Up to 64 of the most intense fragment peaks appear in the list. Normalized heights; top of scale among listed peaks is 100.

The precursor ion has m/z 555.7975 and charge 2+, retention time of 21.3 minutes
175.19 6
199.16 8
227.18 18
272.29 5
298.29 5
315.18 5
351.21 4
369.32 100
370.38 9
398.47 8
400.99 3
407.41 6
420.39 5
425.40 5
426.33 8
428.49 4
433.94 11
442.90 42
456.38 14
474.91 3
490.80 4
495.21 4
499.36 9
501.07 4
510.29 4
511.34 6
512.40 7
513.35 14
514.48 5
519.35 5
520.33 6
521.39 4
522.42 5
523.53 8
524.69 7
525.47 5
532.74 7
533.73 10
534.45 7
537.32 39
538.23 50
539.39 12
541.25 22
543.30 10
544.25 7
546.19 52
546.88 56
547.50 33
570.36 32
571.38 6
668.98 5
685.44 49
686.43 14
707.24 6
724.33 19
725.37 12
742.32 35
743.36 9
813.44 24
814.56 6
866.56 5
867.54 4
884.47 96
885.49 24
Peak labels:
y(1) +R	175.19
y(2) +P	272.29
y(3) +P	369.32
y(4) +S	456.38
y(5) +G	513.35
y(6) +G	570.36
y(7) +D	685.44
y(8) +Q	813.44
y(9) +A	884.47
y(9)++	442.90
y(10)++ +L	499.36
b(2) +IL	227.18
b(3) +A	298.29
b(4) +Q	426.33
b(5) +D	541.25
b(8) +GGS	742.32
y(3)-H2O	351.21
y(9)-H2O++	433.94
b(8)-H2O	724.33
a(2)	199.16
prec-H2O++	546.88
y(3) isotope	370.38
y(5) isotope	514.48
y(6) isotope	571.38
y(7) isotope	686.43
b(8) isotope	743.36
y(8) isotope	814.56
y(9) isotope	885.49
Best hit: ILAQDGGSPPR
Match confidence: secure, 99%
Monoisotopic mass: 1109.5829 Da
Mass error: -2.2 ppm
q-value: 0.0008
Neutral mass: 1109.580 Da
Order taken from the database: none

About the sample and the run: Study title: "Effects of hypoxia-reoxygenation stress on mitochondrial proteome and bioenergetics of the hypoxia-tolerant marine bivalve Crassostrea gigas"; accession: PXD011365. The sample originates from Magallana gigas. Sample conditions: material: gill mitochondria. Cleavage enzyme: trypsin. Ions fragmented via CID. The fragment scans are low resolution (about ±0.5 m/z).